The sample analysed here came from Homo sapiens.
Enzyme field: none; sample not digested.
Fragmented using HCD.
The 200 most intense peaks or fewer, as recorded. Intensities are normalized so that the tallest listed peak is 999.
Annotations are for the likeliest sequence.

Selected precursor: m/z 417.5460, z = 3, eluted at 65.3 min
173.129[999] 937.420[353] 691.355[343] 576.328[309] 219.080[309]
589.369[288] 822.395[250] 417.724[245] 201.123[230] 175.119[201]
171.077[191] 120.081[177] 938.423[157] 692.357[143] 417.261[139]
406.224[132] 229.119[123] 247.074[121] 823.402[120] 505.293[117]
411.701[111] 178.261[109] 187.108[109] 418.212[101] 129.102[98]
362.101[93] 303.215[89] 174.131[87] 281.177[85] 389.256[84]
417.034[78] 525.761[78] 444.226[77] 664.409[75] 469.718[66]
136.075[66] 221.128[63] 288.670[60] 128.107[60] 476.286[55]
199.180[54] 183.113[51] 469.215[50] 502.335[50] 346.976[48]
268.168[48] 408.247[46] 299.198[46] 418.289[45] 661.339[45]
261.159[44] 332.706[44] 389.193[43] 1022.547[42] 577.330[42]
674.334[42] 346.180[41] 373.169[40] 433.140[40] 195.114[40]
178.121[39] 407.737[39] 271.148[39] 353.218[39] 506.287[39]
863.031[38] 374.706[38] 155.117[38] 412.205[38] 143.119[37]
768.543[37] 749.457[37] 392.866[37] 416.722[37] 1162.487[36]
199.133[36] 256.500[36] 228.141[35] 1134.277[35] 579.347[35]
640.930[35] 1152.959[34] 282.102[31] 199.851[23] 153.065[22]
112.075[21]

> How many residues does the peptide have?
11 residues long.

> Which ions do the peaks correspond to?
175.119 (y1), 303.215 (y2), 406.224 (y3), 505.293 (y4), 576.328 (y5), 288.670 (y5++), 691.355 (y6), 346.180 (y6++), 822.395 (y7), 411.701 (y7++), 937.420 (y8), 469.215 (y8++), 525.761 (y9++), 201.123 (b2), 389.193 (y3-NH3), 674.334 (y6-NH3), 183.113 (b2-H2O), 173.129 (a2), 219.080 (DM-CO internal), 229.119 (ID internal), 247.074 (DM internal), 362.101 (DMD internal), 433.140 (DMDA internal), 174.131 (a2 iso1), 412.205 (y7++ iso1), 577.330 (y5 iso1), 692.357 (y6 iso1), 823.402 (y7 iso1), 938.423 (y8 iso1)

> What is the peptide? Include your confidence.
SIIDMDAVCKR - 0.99

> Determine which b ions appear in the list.
b2.

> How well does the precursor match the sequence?
The deviation from the calculated m/z of 417.5459 is +0.2 ppm.